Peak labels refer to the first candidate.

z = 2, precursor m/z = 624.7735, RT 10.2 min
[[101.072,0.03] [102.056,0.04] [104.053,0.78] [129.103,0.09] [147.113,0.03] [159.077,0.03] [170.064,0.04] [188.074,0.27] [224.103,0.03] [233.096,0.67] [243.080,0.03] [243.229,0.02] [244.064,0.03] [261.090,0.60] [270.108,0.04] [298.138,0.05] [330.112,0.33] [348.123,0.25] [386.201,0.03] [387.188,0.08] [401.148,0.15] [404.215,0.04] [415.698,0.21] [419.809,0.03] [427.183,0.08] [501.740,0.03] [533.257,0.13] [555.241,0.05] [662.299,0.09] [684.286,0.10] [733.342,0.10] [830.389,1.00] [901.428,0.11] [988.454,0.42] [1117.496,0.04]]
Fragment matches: 147.113 -> y1 +K; 404.215 -> y3 +QE; 533.257 -> y4 +E; 662.299 -> y5 +E; 733.342 -> y6 +A; 830.389 -> y7 +P; 415.698 -> y7^2; 901.428 -> y8 +A; 988.454 -> y9 +S; 1117.496 -> y10 +E; 261.090 -> b2 +ME; 348.123 -> b3 +S; 129.103 -> y1-H2O; 386.201 -> y3-H2O; 387.188 -> y3-NH3; 243.080 -> b2-H2O; 330.112 -> b3-H2O; 401.148 -> b4-H2O; 233.096 -> a2; 159.077 -> int(SA); 298.138 -> int(PAE); 427.183 -> int(PAEE); 555.241 -> int(PAEEQ); 684.286 -> int(PAEEQE); 101.072 -> imm Q; 102.056 -> imm E; 104.053 -> imm M
Top hit: MESAPAEEQEK (prob. 0.99)
Mods: none
Error: -1.2 ppm
Matched intensity: 92%
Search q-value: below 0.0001
Protein: ABC transporter, ATP-binding protein (MXAN_2407, Q1D9P6)
Protein positions: 108-118
Organism: Myxococcus xanthus
Observed mass: 1247.532 Da
Order taken from the database: Q9-E10

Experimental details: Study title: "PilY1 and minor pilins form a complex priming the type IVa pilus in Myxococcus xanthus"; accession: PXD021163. Material from Myxococcus xanthus DK 1622 was analysed. Experimental condition: strain: DK1622 derivative. The digest was prepared with trypsin. Instrument | Q Exactive.